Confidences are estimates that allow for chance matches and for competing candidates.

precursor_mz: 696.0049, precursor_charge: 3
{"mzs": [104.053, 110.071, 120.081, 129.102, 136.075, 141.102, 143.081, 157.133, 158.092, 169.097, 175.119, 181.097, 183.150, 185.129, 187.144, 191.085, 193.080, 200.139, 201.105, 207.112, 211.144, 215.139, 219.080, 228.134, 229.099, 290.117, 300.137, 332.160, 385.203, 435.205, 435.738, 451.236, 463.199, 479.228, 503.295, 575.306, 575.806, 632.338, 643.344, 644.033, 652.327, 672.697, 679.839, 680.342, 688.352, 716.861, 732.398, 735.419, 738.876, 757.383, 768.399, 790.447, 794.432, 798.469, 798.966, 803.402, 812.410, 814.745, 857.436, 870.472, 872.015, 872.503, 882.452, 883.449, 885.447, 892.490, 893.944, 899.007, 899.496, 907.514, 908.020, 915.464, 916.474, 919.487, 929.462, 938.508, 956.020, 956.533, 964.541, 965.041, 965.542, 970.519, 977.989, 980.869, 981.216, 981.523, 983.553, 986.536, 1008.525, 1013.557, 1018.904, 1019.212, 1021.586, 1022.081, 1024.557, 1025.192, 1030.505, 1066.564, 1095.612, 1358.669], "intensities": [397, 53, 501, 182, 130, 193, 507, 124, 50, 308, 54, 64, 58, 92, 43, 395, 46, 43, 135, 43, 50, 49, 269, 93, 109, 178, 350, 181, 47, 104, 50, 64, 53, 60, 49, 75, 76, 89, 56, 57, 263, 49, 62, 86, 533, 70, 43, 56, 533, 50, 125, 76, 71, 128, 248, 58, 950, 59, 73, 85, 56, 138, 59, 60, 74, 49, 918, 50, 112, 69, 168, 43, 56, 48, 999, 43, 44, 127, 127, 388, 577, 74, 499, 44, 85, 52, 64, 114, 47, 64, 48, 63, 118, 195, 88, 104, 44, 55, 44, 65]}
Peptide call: MPAYFTPEFVRDEIASGR (prob. 0.99)
Calculated mass: 2084.9990 Da | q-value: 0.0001 | Protein match: Phosphomethylpyrimidine synthase (thiC, B2UN46) | Protein positions: 198-215 | Order not shown by the fragments: P7-E8, F9-D12, I14-G17
Assigned peaks: immonium M (104.05), immonium F (120.08), immonium Y (136.08), int(PA-CO) (141.10), int(IA-CO) (157.13), y1-NH3 (158.09), int(PA) (169.10), y1 (175.12), int(IA) (185.13), a2 (201.11), b2 (229.10), b3 (300.14), int(PAY) (332.16), a4 (435.21), b4 (463.20), int(PAYF) (479.23), y5 (503.30), y10²⁺ (575.31), y10²⁺+i (575.81), y6 (632.34), y17³⁺ (652.33), y12-NH3²⁺ (679.84), y12-NH3²⁺+i (680.34), y12²⁺ (688.35), y13²⁺ (738.88), y14-H2O²⁺ (803.40), y14²⁺ (812.41), y8-H2O (885.45), y15²⁺ (893.94), y16²⁺ (929.46), y17²⁺ (977.99), y12-NH3 (1358.67)

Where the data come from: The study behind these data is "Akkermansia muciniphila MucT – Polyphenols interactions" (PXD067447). Species of origin: Akkermansia muciniphila ATCC BAA-835. Proteolysis was carried out with trypsin. Tandem mass spectra were obtained on Orbitrap Exploris 480 by means of HCD fragmentation.